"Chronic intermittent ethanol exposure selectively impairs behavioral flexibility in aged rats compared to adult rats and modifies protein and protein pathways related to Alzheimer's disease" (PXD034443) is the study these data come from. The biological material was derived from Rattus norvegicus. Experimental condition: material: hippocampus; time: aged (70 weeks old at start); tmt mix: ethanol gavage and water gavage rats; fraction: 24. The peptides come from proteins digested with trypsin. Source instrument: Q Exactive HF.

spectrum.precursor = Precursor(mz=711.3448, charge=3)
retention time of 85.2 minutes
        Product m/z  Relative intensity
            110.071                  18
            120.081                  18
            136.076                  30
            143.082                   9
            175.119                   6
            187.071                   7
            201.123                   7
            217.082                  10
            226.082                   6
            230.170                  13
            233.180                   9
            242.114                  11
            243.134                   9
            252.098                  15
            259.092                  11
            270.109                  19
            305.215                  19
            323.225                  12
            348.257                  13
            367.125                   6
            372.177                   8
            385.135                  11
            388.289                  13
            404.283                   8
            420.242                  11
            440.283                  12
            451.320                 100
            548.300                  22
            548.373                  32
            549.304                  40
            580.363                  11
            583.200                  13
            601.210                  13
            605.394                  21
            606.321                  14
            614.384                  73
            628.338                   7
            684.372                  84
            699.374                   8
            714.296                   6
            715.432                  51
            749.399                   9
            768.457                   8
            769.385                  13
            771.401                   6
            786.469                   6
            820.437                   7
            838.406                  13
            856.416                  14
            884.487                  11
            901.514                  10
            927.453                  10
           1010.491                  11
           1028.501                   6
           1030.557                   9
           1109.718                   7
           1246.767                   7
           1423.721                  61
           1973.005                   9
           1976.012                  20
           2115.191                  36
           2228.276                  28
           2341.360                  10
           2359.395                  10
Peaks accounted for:
  451.32 y1 +K[TMTpro]
  614.38 y2 +Y
  715.43 y3 +T
  786.47 y4 +A
  187.07 b2 +[Acetyl]-GS
  768.46 y4-H2O
  270.11 b3-H2O
  385.14 b4-H2O
  601.21 b6-H2O
  714.30 b7-H2O
  372.18 internal IEE
  136.08 imm. Y
  305.22 cleaved tag
Peptide candidates:
1) [Acetyl]-GSTDTDIEELENATYK[TMTpro]: 90%
Modifications: acetylation on the N-terminus and a TMTpro tag on K16
Precursor mass error: -0.2 ppm
Backbone bonds with an ion: 5 of 15
Neutral mass: 2131.013 Da